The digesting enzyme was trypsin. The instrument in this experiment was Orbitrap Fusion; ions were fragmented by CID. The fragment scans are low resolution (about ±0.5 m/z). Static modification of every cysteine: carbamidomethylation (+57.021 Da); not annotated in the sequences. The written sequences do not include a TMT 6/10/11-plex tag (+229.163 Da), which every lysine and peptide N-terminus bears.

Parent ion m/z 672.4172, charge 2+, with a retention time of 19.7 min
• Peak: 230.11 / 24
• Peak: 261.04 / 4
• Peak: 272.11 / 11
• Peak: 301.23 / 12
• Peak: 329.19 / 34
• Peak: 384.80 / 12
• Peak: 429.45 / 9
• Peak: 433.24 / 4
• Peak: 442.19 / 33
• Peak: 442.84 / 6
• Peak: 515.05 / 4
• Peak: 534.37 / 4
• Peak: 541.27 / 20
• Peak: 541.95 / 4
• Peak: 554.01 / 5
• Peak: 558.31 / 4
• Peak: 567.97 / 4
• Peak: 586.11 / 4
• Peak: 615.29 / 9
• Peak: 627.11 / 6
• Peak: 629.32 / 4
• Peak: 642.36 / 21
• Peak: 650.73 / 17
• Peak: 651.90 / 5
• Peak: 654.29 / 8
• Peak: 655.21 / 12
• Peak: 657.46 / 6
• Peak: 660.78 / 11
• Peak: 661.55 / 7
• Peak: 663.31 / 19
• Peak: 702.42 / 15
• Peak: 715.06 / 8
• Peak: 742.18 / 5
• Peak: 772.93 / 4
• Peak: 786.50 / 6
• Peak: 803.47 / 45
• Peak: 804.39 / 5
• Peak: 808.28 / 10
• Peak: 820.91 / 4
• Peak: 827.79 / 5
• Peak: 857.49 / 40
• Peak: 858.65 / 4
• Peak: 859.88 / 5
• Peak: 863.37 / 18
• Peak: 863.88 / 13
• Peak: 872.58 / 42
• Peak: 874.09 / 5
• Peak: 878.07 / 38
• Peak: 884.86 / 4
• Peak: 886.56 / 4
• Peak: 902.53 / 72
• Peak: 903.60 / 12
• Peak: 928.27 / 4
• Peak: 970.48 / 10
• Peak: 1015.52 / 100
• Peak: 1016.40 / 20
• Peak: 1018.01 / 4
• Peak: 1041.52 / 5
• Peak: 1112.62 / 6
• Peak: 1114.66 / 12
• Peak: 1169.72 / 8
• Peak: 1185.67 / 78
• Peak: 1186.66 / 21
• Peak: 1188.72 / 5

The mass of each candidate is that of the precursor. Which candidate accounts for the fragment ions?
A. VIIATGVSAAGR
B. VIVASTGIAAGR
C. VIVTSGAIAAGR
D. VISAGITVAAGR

C

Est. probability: 99%
Fragment assignments: a1+ = 301.23, b1+ = 329.19, b2+ = 442.19, b3+ = 541.27, y6+ = 558.31, y7+ = 615.29, b4+ = 642.36, prec-H2O++ = 663.31, y8+ = 702.42, b6+ = 786.50, y9+ = 803.47, y9+ isotope = 804.39, b7+ = 857.49, b7+ isotope = 858.65, y10+ = 902.53, y10+ isotope = 903.60, b8+ = 970.48, y11+ = 1015.52, y11+ isotope = 1016.40, b9+ = 1041.52, b10+ = 1112.62, b11+ = 1169.72